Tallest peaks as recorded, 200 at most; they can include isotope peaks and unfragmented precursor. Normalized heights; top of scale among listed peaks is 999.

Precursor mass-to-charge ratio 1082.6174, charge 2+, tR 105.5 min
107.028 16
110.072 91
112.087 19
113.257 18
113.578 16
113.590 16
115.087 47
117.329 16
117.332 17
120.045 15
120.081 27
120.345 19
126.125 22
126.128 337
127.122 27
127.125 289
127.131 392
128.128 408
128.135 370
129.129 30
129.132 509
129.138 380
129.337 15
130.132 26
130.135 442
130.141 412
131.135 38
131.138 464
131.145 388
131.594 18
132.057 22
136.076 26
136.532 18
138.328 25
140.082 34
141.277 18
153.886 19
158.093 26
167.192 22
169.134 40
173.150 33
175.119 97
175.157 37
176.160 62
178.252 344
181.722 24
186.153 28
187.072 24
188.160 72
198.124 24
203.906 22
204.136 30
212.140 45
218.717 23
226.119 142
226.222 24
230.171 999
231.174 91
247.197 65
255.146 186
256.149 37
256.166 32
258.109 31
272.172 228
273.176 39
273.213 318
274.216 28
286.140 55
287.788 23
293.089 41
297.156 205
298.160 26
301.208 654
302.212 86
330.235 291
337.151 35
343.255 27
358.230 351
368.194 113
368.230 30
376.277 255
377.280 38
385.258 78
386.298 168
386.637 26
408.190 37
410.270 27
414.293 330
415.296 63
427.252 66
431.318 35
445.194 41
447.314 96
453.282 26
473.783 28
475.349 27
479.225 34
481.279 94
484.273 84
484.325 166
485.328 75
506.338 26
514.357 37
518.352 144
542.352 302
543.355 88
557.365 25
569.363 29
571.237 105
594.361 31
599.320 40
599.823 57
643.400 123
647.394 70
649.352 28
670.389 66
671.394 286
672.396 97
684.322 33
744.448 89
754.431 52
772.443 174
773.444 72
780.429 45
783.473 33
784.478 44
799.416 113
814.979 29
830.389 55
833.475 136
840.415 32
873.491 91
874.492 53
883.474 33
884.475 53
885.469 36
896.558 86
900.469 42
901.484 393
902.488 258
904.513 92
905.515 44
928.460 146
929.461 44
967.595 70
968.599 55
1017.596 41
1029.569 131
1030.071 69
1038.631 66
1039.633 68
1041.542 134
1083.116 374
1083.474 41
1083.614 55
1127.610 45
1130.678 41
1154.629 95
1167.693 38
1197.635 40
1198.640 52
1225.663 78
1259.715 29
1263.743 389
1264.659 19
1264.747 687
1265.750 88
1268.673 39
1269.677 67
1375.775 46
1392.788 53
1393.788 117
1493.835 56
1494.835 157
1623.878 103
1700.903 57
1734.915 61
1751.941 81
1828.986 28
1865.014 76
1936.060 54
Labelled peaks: R-NH3 immonium = 112.09; tag reporter = 126.13; tag reporter = 126.13; tag reporter = 127.12; tag reporter = 127.13; tag reporter = 127.13; tag reporter = 128.13; tag reporter = 128.14; tag reporter = 129.13; tag reporter = 129.13; tag reporter = 129.14; tag reporter = 130.13; tag reporter = 130.14; tag reporter = 130.14; tag reporter = 131.14; tag reporter = 131.14; tag reporter = 131.15; y1-NH3+ = 158.09; y1+ = 175.12; whole tag = 230.17; whole tag isotope = 231.17; y2-NH3+ = 255.15; y2-NH3+ isotope = 256.15; internal AAL = 256.17; y2+ = 272.17; y2+ isotope = 273.18; a1+ = 273.21; a1+ isotope = 274.22; internal GEV = 286.14; internal PQA = 297.16; internal PQA isotope = 298.16; b1+ = 301.21; b1+ isotope = 302.21; internal PQAA = 368.19; y3-NH3+ = 368.23; y3+ = 385.26; a2+ = 386.30; b2+ = 414.29; b2+ isotope = 415.30; internal PQAAL = 481.28; y4+ = 484.33; y4+ isotope = 485.33; a3+ = 514.36; b3+ = 542.35; b3+ isotope = 543.36; internal PQAALI = 594.36; a4+ = 643.40; y6+ = 670.39; b4+ = 671.39; b4+ isotope = 672.40; a5+ = 744.45; b5-H2O+ = 754.43; b5+ = 772.44; b5+ isotope = 773.44; y7+ = 783.47; a6+ = 873.49; a6+ isotope = 874.49; b6-H2O+ = 883.47; y8+ = 896.56; b6+ = 901.48; b6+ isotope = 902.49; y9+ = 967.60; y9+ isotope = 968.60; y10+ = 1038.63; y10+ isotope = 1039.63; b9+ = 1197.64; b9+ isotope = 1198.64; y12+ = 1263.74; b10+ = 1268.67; y13+ = 1392.79; y14+ = 1493.84; b12+ = 1494.84
Top hit: [TMT6plex]-AIQETEPQAALIGEVLPR
How sure: confident
Modifications: a TMT 6/10/11-plex tag on the N-terminus | Molecular formula: C93[13C]4H163N24[15N]O30 | Share of listed intensity explained: 63% | Backbone bonds with an ion: 15 of 17 | Protein match: Selenide, water dikinase (selD, B8FWU2) | Position in protein: 315-332 | Neutral mass: 2163.220 Da | Residues the ladder does not order: P7-Q8, G13-E14

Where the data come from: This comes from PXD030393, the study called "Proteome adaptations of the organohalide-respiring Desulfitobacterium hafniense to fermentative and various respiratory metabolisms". Source species: Desulfitobacterium hafniense DCB-2. Digest: trypsin. Recorded with HCD fragmentation (instrument: Orbitrap Fusion Lumos).